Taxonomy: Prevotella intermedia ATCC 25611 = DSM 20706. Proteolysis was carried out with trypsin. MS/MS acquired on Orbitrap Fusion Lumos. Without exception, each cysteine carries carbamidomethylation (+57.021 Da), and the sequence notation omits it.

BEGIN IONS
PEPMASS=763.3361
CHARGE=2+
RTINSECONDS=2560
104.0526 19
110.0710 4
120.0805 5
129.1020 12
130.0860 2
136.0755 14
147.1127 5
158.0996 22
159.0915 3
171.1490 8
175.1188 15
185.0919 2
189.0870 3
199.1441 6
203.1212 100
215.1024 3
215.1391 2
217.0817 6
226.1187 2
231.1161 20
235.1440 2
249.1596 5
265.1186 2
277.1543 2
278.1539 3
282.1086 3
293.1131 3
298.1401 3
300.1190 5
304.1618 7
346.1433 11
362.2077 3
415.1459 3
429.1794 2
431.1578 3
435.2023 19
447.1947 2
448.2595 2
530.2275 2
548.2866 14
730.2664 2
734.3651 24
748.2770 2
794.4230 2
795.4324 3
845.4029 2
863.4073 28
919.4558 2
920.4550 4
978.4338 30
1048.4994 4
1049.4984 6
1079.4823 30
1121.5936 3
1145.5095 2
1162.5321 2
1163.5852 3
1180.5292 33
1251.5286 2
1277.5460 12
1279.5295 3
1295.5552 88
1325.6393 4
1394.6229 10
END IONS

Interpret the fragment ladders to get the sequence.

The 2+ precursor at m/z 763.3361 corresponds to a neutral mass of 1524.658 Da.

y series (read from the C-terminus; start 19.018, water plus a proton):
y1 175.1188: +156.1010 = R
y2 304.1618: +129.0430 = E
y3 435.2023: +131.0405 = M
y4 548.2866: +113.0843 = L/I
y5 734.3651: +186.0785 = W
y6 863.4073: +129.0422 = E
y7 978.4338: +115.0265 = D
y8 1079.4823: +101.0485 = T
y9 1180.5292: +101.0469 = T
y10 1295.5552: +115.0260 = D
y11 1394.6229: +99.0677 = V
The whole peptide (MH+) lies 131.04 above the last y ion, matching M

b series, reading in from the N-terminus, initial value a proton (1.007):
b2 231.1161: +230.1088 = a gap that fits E + T, or M + V (order open)
b3 346.1433: +115.0272 = D
b4 447.1947: +101.0514 = T

The matching sequence is MVDTTDEWIMER, which has a calculated mass of 1524.659 Da. Caveat: nothing in these steps tells L from I.

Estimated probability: 99%
Ion assignments: 104.0526 is imm(M) | 159.0915 is imm(W) | 175.1188 is y(1) | 189.0870 is int. DT-CO | 203.1212 is a(2) | 215.1024 is int. VD | 217.0817 is int. DT | 231.1161 is b(2) | 304.1618 is y(2) | 346.1433 is b(3) | 429.1794 is b(4)-H2O | 431.1578 is int. DEW | 435.2023 is y(3) | 447.1947 is b(4) | 530.2275 is b(5)-H2O | 548.2866 is y(4) | 734.3651 is y(5) | 845.4029 is y(6)-H2O | 863.4073 is y(6) | 978.4338 is y(7) | 1079.4823 is y(8) | 1180.5292 is y(9) | 1277.5460 is y(10)-H2O | 1295.5552 is y(10) | 1394.6229 is y(11)
Looks chimeric with: VVYLEDENIAVMK, 2+, precursor 761.89. Ions: 147.1127 is y(1) | 199.1441 is b(2) | 278.1539 is y(2) | 362.2077 is b(3) | 448.2595 is y(4) | 919.4558 is y(8) | 1048.4994 is y(9)